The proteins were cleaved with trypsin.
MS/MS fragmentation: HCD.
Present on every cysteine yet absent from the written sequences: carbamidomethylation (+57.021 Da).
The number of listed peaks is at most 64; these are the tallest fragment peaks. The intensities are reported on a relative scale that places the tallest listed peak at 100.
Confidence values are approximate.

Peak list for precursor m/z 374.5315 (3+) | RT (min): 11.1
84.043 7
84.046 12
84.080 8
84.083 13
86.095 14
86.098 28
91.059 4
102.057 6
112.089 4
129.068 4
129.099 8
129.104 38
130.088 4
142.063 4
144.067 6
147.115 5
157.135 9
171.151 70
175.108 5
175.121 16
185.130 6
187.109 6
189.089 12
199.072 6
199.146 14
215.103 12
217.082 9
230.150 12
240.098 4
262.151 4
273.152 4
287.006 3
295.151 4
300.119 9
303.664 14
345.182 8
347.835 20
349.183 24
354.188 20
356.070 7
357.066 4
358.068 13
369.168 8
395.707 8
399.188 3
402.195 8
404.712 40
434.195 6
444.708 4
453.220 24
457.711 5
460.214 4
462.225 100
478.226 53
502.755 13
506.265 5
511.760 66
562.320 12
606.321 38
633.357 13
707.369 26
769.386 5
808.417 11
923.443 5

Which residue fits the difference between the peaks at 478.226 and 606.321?
The residue mass of lysine (K) is 128.095, which matches the gap of 128.095.

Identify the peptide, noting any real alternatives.
VVDTTKESSR
Conf.: confident

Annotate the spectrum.
462.225  y(8)++
171.151  a(2)
511.760  y(9)++
478.226  y(4)
404.712  y(7)++
606.321  y(5)
707.369  y(6)
453.220  y(8)-H2O++
349.183  y(3)
354.188  y(6)++
175.121  y(1)
199.146  b(2)
303.664  y(5)++
502.755  y(9)-H2O++
215.103  int. VD
189.089  int. DT-CO
230.150  int. TK
808.417  y(7)
217.082  int. DT
84.080  immonium K-NH3
395.707  y(7)-H2O++
345.182  y(6)-H2O++
84.043  immonium E-H2O
199.072  int. DT-H2O
187.109  int. VD-CO
923.443  y(8)
460.214  y(4)-H2O
262.151  y(2)
295.151  y(5)-NH3++

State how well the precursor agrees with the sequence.
The m/z should be 374.5314 in theory, so the error is +0.2 ppm.

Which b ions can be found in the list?
b2.